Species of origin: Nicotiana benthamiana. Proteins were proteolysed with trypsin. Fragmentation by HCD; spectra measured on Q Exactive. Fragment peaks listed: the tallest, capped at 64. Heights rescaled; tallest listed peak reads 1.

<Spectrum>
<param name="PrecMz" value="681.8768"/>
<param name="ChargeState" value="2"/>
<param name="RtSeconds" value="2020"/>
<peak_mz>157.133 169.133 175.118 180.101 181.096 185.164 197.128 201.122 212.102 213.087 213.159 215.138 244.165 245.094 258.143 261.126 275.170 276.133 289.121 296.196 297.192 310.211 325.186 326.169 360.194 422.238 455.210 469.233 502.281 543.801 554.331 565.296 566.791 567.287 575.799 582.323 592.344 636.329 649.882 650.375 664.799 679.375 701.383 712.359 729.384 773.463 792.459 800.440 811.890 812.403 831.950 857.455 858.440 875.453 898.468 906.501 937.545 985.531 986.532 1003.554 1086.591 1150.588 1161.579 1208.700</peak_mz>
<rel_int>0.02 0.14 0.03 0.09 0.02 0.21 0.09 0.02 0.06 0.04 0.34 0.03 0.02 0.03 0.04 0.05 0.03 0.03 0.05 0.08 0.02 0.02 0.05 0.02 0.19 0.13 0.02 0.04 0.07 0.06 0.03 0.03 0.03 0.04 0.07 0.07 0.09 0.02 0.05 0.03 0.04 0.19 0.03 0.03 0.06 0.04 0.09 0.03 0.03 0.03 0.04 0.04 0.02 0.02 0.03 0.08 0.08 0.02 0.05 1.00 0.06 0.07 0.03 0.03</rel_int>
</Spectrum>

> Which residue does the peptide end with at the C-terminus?
K = lysine.

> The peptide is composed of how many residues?
It has 12 residues.

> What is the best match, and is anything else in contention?
1) VLM[Oxidation]PNISGIFQK (prob. 99%)

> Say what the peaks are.
  1003.55 y9
  213.16 b2
  185.16 a2
  679.38 y6
  360.19 b3
  422.24 y3
  792.46 y7
  592.34 y5
  296.20 b3-CH4SO
  906.50 y8
  1150.59 y10
  582.32 int PNISGI
  502.28 y9 2+
  575.80 y10 2+
  212.10 int PN
  543.80 y10-CH4SO 2+
  1086.59 y10-CH4SO
  261.13 int LM[Oxidation]
  986.53 y9-NH3
  325.19 int PNI
  567.29 y10-NH3 2+
  258.14 y2-NH3
  275.17 y2
  566.79 y10-H2O 2+
  245.09 int M[Oxidation]P
  276.13 int FQ
  201.12 int IS

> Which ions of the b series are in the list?
b2 and b3.